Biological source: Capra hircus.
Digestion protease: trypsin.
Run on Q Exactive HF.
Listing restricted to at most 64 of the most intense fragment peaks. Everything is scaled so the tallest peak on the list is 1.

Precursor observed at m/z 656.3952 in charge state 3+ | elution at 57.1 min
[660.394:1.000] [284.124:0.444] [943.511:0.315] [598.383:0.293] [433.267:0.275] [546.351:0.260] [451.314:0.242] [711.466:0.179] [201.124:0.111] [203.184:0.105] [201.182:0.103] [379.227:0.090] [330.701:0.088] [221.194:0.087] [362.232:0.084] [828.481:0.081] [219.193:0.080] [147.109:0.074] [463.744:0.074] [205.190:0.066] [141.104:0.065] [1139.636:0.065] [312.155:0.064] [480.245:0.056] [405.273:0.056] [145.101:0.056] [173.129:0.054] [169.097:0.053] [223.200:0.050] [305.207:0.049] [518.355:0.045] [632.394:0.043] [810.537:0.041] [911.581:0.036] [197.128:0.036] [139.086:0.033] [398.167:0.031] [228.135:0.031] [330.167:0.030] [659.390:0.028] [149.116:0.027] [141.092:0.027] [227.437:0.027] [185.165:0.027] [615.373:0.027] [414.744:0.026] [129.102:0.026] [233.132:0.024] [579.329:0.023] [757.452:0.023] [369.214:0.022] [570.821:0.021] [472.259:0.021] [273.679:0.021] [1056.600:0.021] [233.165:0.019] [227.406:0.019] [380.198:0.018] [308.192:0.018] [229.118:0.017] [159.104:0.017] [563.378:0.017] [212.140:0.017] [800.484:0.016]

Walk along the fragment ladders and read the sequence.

A neutral mass of 1966.164 Da follows from the precursor at m/z 656.3952 with charge 3+.

y ladder, read from the C-terminal end, beginning with water plus a proton (19.018):
y1 451.314: +432.296 = K(+304.21)
y2 598.383: +147.069 = F
y3 711.466: +113.083 = L/I
y4 810.537: +99.071 = V
y5 911.581: +101.044 = T
Last y ion to MH+: 1055.59 = a stretch of undetermined residues

b series read N-terminus first; origin at a proton (1.007):
b1 362.232: +361.225 = G with the terminal +304.21
b2 433.267: +71.035 = A
b3 546.351: +113.084 = L/I
b4 660.394: +114.043 = N
b5 757.452: +97.058 = P
b6 828.481: +71.029 = A
b7 943.511: +115.030 = D
b8 1056.600: +113.089 = L/I

The sequence assigned to this spectrum is (+304.21)-GALNPADITVLFK(+304.21), and its computed mass is 1966.171 Da. The mass differences alone cannot distinguish L from I.

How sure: 0.99
Peak annotations: y1 (451.314), y2 (598.383), y3 (711.466), y4 (810.537), y5 (911.581), b1 (362.232), b2 (433.267), b3 (546.351), b4 (660.394), b5 (757.452), b6 (828.481), b7 (943.511), b8 (1056.600), b9-18 (1139.636), a2 (405.273), a3 (518.355), a6 (800.484), PA internal (169.097), TV-28 internal (173.129), TV internal (201.124), LN internal (228.135), DI internal (229.118), PAD internal (284.124), DIT-18 internal (312.155), DIT internal (330.167), NPAD internal (398.167)